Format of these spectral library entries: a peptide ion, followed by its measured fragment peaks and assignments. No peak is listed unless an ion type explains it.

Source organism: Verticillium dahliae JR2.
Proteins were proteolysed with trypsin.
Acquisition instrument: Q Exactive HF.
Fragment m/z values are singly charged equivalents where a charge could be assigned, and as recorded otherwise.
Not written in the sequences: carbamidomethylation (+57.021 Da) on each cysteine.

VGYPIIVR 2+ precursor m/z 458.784
[
(70.066 150) P immonium;
(72.081 216) V immonium;
(86.097 198) L/I immonium;
(129.103 84) a2;
(136.076 859) Y immonium;
(157.097 62) b2;
(175.119 96) y1;
(183.149 153) internal PI-CO;
(211.145 84) internal PI;
(324.229 31) internal PII;
(387.272 131) y3;
(500.356 113) y4;
(597.409 999) y5;
(817.493 126) y7
]
Confidence in the match: 99%